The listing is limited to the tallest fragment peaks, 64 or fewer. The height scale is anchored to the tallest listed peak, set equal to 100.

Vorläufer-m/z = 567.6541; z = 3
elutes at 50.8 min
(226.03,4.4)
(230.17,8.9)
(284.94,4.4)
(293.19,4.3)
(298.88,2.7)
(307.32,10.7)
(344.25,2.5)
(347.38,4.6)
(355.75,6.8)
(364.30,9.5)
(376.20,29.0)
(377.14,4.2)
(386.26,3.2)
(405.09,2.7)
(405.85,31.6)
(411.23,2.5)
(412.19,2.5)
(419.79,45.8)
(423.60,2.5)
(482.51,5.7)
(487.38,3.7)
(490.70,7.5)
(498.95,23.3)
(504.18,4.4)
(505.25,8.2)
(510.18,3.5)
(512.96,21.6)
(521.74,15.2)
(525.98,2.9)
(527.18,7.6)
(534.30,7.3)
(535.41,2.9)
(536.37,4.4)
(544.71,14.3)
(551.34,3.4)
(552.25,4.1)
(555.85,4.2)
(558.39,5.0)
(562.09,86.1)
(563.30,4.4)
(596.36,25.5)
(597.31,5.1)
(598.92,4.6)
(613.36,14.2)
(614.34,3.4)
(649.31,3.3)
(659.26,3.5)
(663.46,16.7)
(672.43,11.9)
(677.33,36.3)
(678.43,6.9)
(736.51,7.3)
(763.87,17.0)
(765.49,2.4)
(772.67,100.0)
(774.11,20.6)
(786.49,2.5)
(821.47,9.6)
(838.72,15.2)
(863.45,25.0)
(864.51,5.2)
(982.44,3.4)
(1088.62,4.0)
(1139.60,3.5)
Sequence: (tmt)-RLNPQWDGEK(tmt)
Estimated probability: 99%
Chemical formula: C70[13C]8H123N19[15N]2O21
Theoretical neutral mass: 1699.9411 Da
Intensity explained: 40%
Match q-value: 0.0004
Protein's organism: Homo sapiens
Ions assigned: b5^2 = 419.79, y4 = 677.33, y1 = 376.20, b3-NH3 = 596.36, y5 = 863.45, b6^2 = 512.96, b9^2 = 663.46, y7^2 = 544.71, b3 = 613.36, b3^2 = 307.32, b5-NH3 = 821.47, y2 = 505.25, y4+i = 678.43, b4^2 = 355.75, y5+i = 864.51, b3-NH3+i = 597.31, b8^2 = 598.92, y1+i = 377.14, y7 = 1088.62, y4-H2O = 659.26, b7 = 1139.60, b3+i = 614.34, b1 = 386.26

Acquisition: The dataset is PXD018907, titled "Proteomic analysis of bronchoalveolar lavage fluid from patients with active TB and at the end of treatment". The biological material was derived from Homo sapiens. Experimental condition: material: bronchoalveolar lavage fluid supernatant; mixed groups: active TB pretreatment and end of treatment in one TMT set; extract: albumin and IgG depleted, C18 StageTip fractionated peptides; fraction: fraction 5. Cleaved with trypsin. These are CID spectra acquired on Orbitrap Fusion Lumos. Fragment m/z values are accurate only to about 0.5.